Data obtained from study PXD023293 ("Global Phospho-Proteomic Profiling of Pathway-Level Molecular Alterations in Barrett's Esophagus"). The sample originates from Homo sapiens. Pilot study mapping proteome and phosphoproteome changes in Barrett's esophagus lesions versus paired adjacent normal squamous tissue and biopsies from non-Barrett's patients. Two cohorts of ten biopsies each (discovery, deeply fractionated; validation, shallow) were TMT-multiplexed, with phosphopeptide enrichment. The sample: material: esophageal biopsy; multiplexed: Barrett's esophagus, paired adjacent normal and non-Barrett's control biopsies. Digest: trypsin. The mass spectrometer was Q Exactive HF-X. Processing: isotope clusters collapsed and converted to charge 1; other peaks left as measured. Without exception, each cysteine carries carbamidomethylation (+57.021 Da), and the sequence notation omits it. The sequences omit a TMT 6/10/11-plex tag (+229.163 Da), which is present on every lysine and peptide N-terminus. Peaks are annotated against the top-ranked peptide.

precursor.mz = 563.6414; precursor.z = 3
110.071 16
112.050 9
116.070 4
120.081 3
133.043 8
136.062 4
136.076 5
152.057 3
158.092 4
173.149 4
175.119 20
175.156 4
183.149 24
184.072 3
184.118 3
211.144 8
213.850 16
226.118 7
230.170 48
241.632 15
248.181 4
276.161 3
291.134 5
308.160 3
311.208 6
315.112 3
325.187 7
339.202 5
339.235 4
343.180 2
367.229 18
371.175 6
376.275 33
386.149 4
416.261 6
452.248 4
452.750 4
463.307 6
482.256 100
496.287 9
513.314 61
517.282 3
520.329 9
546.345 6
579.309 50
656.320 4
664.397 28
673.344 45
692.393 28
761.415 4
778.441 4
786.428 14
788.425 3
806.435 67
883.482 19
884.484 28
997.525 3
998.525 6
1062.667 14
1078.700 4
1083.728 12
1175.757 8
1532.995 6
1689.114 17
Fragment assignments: 175.119 is y1 | 416.261 is y4 | 513.314 is y5 | 673.344 is y6 | 786.428 is y7 | 883.482 is y8 | 997.525 is y9 | 367.229 is b1 | 184.118 is b1(2+) | 482.256 is b2 | 241.632 is b2(2+) | 579.309 is b3 | 692.393 is b4 | 806.435 is b5 | 452.248 is b6(2+) | 158.092 is y1-NH3 | 496.287 is y5-NH3 | 656.320 is y6-NH3 | 788.425 is b5-H2O | 339.235 is a1 | 664.397 is a4 | 778.441 is a5 | 183.149 is PL-CO internal | 211.144 is PL internal | 226.118 is PGA internal | 315.112 is CPG internal | 325.187 is PLN internal | 339.202 is PGAI internal | 371.175 is PLC internal | 386.149 is CPGA internal | 110.071 is imm H | 133.043 is imm C(cam) | 230.170 is intact tag | 452.750 is b6(2+) M+1
Interpretation: HDPLNPLCPGAIR
How sure: 0.99
Modified residues: only the fixed ones | Elemental formula: C71[13C]4H122N21[15N]O20S | Theoretical neutral mass: 1687.9031 Da | Precursor error: -0.4 ppm | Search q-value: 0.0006 | Observed mass: 1687.902 Da | Order taken from the database: G10-I12